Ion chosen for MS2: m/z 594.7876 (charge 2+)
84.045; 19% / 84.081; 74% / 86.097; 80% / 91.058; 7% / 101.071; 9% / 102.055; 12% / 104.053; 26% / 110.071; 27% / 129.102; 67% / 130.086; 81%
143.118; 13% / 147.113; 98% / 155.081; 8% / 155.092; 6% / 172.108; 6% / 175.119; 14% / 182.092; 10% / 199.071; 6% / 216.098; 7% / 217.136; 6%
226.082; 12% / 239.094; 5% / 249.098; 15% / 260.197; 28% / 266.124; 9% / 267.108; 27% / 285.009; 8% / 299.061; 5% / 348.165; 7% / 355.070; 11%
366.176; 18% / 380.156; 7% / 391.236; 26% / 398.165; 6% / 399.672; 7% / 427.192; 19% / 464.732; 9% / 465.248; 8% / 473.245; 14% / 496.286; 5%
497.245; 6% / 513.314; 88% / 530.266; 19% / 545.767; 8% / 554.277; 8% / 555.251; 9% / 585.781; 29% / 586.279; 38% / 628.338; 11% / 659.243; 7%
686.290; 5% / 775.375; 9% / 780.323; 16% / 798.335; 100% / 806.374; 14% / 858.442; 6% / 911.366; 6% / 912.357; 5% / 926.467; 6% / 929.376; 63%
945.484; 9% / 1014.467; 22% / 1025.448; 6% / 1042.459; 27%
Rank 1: ENPRGEDMIK
Confidence: moderate, 75%
Other candidates: n/a
Measured neutral mass: 1187.561 Da
Fragment matches:
84.045; 19% = immonium E-18 / 84.081; 74% = immonium K-17 / 86.097; 80% = immonium L/I / 91.058; 7% = unassigned / 101.071; 9% = unassigned / 102.055; 12% = a1 / 104.053; 26% = immonium M / 110.071; 27% = unassigned / 129.102; 67% = y1-18 / 130.086; 81% = y1-17
143.118; 13% = unassigned / 147.113; 98% = y1 / 155.081; 8% = unassigned / 155.092; 6% = unassigned / 172.108; 6% = unassigned / 175.119; 14% = unassigned / 182.092; 10% = unassigned / 199.071; 6% = unassigned / 216.098; 7% = a2 / 217.136; 6% = unassigned
226.082; 12% = b2-18 / 239.094; 5% = unassigned / 249.098; 15% = unassigned / 260.197; 28% = y2 / 266.124; 9% = unassigned / 267.108; 27% = unassigned / 285.009; 8% = unassigned / 299.061; 5% = unassigned / 348.165; 7% = unassigned / 355.070; 11% = unassigned
366.176; 18% = unassigned / 380.156; 7% = unassigned / 391.236; 26% = y3 / 398.165; 6% = unassigned / 399.672; 7% = b7(2+) / 427.192; 19% = unassigned / 464.732; 9% = y8-17(2+) / 465.248; 8% = unassigned / 473.245; 14% = y8(2+) / 496.286; 5% = unassigned
497.245; 6% = b4 / 513.314; 88% = unassigned / 530.266; 19% = y9(2+) / 545.767; 8% = unassigned / 554.277; 8% = unassigned / 555.251; 9% = PRGED internal / 585.781; 29% = prec-18(2+) / 586.279; 38% = prec-17(2+) / 628.338; 11% = unassigned / 659.243; 7% = unassigned
686.290; 5% = PRGEDM internal / 775.375; 9% = unassigned / 780.323; 16% = b7-18 / 798.335; 100% = b7 / 806.374; 14% = unassigned / 858.442; 6% = unassigned / 911.366; 6% = b8-18 / 912.357; 5% = b8-17 / 926.467; 6% = unassigned / 929.376; 63% = b8
945.484; 9% = y8 / 1014.467; 22% = a9 / 1025.448; 6% = unassigned / 1042.459; 27% = b9

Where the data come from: Biological source: Sparus aurata. Label-free shotgun proteomics of gilthead seabream liver to characterise the hepatic stress response. Three separate trials (overcrowding, repeated net handling with air exposure, and hypoxia) each compared a control group with a challenged group in triplicate tanks, with two fish sampled per tank. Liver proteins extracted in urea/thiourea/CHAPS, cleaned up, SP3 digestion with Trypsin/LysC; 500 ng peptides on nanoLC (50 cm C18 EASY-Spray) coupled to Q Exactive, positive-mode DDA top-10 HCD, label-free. Sample details: material: liver; trial: overcrowding; time: 54 days. Digestion protease: trypsin. Tandem mass spectra were obtained on Q Exactive.